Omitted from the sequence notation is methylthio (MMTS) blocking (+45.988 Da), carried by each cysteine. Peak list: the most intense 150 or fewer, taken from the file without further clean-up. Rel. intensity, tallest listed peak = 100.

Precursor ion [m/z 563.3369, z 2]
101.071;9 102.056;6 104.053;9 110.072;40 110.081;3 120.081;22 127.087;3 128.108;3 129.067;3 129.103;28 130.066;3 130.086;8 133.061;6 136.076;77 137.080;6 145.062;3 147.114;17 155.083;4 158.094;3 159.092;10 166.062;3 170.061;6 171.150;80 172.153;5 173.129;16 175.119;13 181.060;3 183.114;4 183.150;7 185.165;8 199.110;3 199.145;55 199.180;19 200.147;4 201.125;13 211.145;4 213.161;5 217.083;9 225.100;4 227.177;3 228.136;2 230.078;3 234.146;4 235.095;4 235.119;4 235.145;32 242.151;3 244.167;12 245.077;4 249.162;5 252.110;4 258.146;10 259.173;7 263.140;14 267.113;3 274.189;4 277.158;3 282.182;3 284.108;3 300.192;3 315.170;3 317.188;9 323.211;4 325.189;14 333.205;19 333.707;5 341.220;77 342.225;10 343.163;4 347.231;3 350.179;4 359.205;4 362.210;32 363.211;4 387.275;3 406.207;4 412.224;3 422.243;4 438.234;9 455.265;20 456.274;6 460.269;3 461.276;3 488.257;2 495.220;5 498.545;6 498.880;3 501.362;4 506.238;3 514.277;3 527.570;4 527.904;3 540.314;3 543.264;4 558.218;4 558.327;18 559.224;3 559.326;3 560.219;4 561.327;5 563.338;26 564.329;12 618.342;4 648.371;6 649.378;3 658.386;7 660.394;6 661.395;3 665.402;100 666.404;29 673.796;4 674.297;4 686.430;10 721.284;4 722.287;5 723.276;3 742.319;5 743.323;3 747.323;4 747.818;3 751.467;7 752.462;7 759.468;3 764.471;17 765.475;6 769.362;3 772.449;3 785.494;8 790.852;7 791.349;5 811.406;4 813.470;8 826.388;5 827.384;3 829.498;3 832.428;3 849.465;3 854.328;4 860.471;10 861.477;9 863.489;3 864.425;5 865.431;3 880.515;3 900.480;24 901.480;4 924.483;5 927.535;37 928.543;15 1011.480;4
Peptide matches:
1. VVYVPINPPK [99%]
PTMs: none
Formula: C55H88N12O13
Monoisotopic mass: 1124.6594 Da
Precursor mass error: -0.1 ppm
Explained intensity: 57%
Protein: Probable kynurenine--oxoglutarate transaminase BNA3 (BNA3, P47039)
Species: Saccharomyces cerevisiae
Matched peaks: 129.103 [y1-H2O], 130.086 [y1-NH3], 136.076 [imm. Y], 137.080 [imm. Y M+1], 147.114 [y1], 171.150 [a2], 172.153 [a2 M+1], 183.150 [int PI-CO], 199.145 [b2], 200.147 [b2 M+1], 211.145 [int PI], 228.136 [int IN], 235.145 [int VY-CO], 244.167 [y2], 263.140 [int VY], 323.211 [y3-H2O], 325.189 [int PIN], 333.205 [y6²⁺], 333.707 [y6²⁺ M+1], 341.220 [y3], 342.225 [y3 M+1], 362.210 [b3], 363.211 [b3 M+1], 422.243 [int PINP], 438.234 [y4-NH3], 455.265 [y4], 558.327 [b5], 559.326 [b5 M+1], 563.338 [precursor²⁺], 648.371 [y6-NH3], 649.378 [y6-NH3 M+1], 665.402 [y6], 666.404 [y6 M+1], 764.471 [y7], 765.475 [y7 M+1], 927.535 [y8], 928.543 [y8 M+1]
Probably co-isolated: SGLVLSLPHGYDGQGPEHSSGR, 4+, precursor 563.28. Ions: 145.062 [b2], 175.119 [y1], 258.146 [b3], 406.207 [y4], 543.264 [y5], 769.362 [y7], 826.388 [y8]

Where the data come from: Sample source (organism): Saccharomyces cerevisiae. Experimental condition: material: mitochondria; method: Orbitrap Exploris 480, DDA positive mode. Proteins were digested with trypsin.